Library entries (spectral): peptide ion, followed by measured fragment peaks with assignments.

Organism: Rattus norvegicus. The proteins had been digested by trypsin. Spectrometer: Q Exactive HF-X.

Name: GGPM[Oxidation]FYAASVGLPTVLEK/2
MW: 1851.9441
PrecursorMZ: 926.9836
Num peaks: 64
212.100 28 b3
238.120 5
240.130 4
245.100 30
258.150 9 y2-H2O
262.120 15
267.140 12
270.180 5 VGL internal
276.150 9 y2
280.160 14
295.140 9 b4-CH4SO
298.180 18
319.140 4
339.200 4
359.140 28 b4
364.170 5
376.170 4
383.270 7
385.150 4
389.240 22 y3
392.160 13
409.200 4
411.260 13 LPTV internal
414.210 7
421.190 4
442.210 27 b5-CH4SO
450.270 6
461.180 10
468.280 5
477.180 8
478.210 17 a5
481.280 3
488.310 10 y4
506.210 16 b5
510.200 5
527.230 5
540.300 13 PTVLE internal
541.310 4
555.230 5 PM[Oxidation]FY internal
577.270 10
596.250 4
605.270 18 b6-CH4SO
624.240 6
626.260 4
633.330 4
641.270 10
648.310 3
668.400 6 y6-H2O
669.270 11 b6
676.310 9 b7-CH4SO
686.410 100 y6
695.290 3
712.310 5 a7
740.310 7 b7
799.500 9 y7
811.350 4 b8
856.510 37 y8
955.590 14 y9
961.500 6
1042.620 26 y10
1113.650 26 y11
1184.690 29 y12
1347.750 16 y13
1494.810 7 y14
Match probability: 0.99

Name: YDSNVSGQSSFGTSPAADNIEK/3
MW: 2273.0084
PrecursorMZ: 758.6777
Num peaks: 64
202.080 17
207.110 9
228.100 7
228.140 5
233.090 9
240.130 8
251.100 16 a2
258.150 11 y2-H2O
270.110 5
273.120 13 SGQ internal
276.160 12 y2
279.100 26 b2
284.120 6
301.110 6
301.150 10 y5-NH3++
317.110 11 DSN internal
333.150 5
343.160 5 DNI internal
348.120 5 b3-H2O
355.160 14 PAAD internal
360.150 9 SGQS internal
366.130 11 b3
375.170 6
389.240 5 y3
416.180 8 DSNV internal
429.220 45 y8++
435.150 6
452.180 14 a4
462.160 7 b4-H2O
469.200 12
472.740 7 y9++
480.170 15 b4
503.280 17 y4
534.220 12
551.250 12 a5
556.240 5
561.230 8 b5-H2O
562.220 7 b5-NH3
565.260 9
573.280 5
579.240 25 b5
582.280 14
618.310 14 y5
648.260 5 b6-H2O
666.270 7 b6
689.350 28 y6
711.330 7
723.310 6
734.320 5
735.310 5
760.380 30 y7
840.420 5 y8-NH3
857.430 100 y8
944.470 25 y9
990.400 6
1045.510 9 y10
1084.530 11 y11-H2O
1085.520 8 y11-NH3
1102.540 22 y11
1145.550 5
1146.540 6
1163.550 10
1249.610 7 y12
2337.830 5
Match probability: 0.99

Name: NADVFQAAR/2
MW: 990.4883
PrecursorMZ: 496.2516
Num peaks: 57
213.800 6
215.100 2 DV internal
216.100 2
217.080 2
219.150 4
226.080 2
229.130 4 y2-NH3
240.130 2
242.080 6
246.160 6 y2
260.190 2
266.080 5
267.060 7
268.130 3
274.190 2
276.130 10 FQ internal
283.100 4 b3-H2O
284.090 11 b3-NH3
286.140 3 ADV internal
296.120 3
300.170 5 y3-NH3
301.110 31 b3
302.120 2
302.200 2
312.510 2
317.190 18 y3
320.130 2
347.170 4 FQA internal
355.160 3
372.190 3
375.200 3 VFQ internal
379.210 3
387.210 2
400.180 4 b4
410.210 2
427.240 3 y4-H2O
428.230 6 y4-NH3
445.250 35 y4
468.290 2
480.210 3
487.250 3 prec-H2O++
489.300 3
558.270 4
561.270 3
575.300 6 y5-NH3
576.330 2
592.320 100 y5
602.320 2
691.390 54 y6
749.390 3
788.400 2 y7-H2O
789.390 2 y7-NH3
806.410 87 y7
808.410 3
877.440 10 y8
878.460 3
887.440 35
Match probability: 0.99

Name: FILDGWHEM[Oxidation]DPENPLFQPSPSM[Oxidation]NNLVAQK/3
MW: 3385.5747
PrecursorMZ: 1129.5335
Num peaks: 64
211.140 38
213.520 7
227.100 8
233.160 35
257.160 10 y2-H2O
258.140 11 y2-NH3
261.160 24 b2
275.170 11 y2
276.130 17
325.190 10 NPL internal
341.150 29
346.210 45 y3
358.210 18 PLF internal
375.240 10
445.280 18 y4
486.270 24 PLFQ internal
489.270 7 b4
527.290 10 y10-CH4SO++
529.170 8 HEM[Oxidation]D internal
558.370 7 y5
559.290 39 y10++
602.800 7 y11++
651.330 35 y12++
673.290 7
706.360 11 y13-H2O++
727.290 7
743.830 8 b12++
744.300 13
778.330 7
786.450 10 y7
792.330 8 b13-NH3++
792.830 9 b13-NH3++ iso1
793.340 10
800.840 23 b13++
840.360 7 b14-H2O++
849.370 15 b14++
869.460 9
892.450 7
956.450 12
998.480 12 b8
1000.370 10
1053.570 20 y10-CH4SO
1113.420 10
1117.570 32 y10
1145.500 9 b9
1196.540 16 b10-CH4SO
1204.600 13 y11
1227.440 11
1237.650 50 y12-CH4SO
1260.530 42 b10
1284.630 10 y12-NH3
1301.650 100 y12
1340.550 11
1341.520 10
1348.680 13
1412.680 18 y13-NH3
1486.630 11 b12
1536.690 13
1537.670 14
1576.780 9 y14
1600.680 40 b13
1601.680 44 b13 iso1
1958.890 8
2086.900 9
Match probability: 0.99